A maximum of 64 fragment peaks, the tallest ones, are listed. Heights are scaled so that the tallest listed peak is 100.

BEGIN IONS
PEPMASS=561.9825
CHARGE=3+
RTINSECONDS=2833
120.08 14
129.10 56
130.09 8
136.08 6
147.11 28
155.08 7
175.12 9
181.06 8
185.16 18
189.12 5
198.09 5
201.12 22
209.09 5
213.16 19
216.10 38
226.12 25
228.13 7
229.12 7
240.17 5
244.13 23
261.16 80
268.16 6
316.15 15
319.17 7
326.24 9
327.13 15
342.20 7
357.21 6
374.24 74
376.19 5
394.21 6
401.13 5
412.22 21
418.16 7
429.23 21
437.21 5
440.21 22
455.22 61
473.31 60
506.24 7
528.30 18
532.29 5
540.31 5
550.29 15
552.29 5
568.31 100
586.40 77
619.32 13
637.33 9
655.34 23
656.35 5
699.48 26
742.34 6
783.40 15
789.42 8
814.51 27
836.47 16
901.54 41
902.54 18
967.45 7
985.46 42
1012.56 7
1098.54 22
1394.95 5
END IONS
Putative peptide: KN(+0.98)GPGISQSDILVINK, more likely than not
Observed mass: 1682.926 Da
Ion assignments: y1-H2O at 129.10, y1-NH3 at 130.09, y1 at 147.11, int(GP) at 155.08, int(LV-CO) at 185.16, int(SQ-H2O) at 198.09, int(IS) at 201.12, int(LV) at 213.16, int(SQ) at 216.10, b2-H2O at 226.12, int(IN) at 228.13, int(DI) at 229.12, b2 at 244.13, y2 at 261.16, int(PGI) at 268.16, int(SDI) at 316.15, b7-H2O++ at 319.17, int(ILV) at 326.24, int(N(+0.98)GPG) at 327.13, int(DIL) at 342.20, y3-NH3 at 357.21, y3 at 374.24, int(SQSD) at 418.16, int(SDIL) at 429.23, b5-H2O at 437.21, b5 at 455.22, y4 at 473.31, b6-H2O at 550.29, b6 at 568.31, y5 at 586.40, b7-H2O at 637.33, b7 at 655.34, y6 at 699.48, b8 at 783.40, y7 at 814.51, y8 at 901.54, b10-H2O at 967.45, b10 at 985.46, y9-NH3 at 1012.56, b11 at 1098.54

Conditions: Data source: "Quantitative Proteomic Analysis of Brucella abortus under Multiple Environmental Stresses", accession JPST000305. The origin of the sample is Brucella abortus. Digestion protease: trypsin. Run on Q Exactive.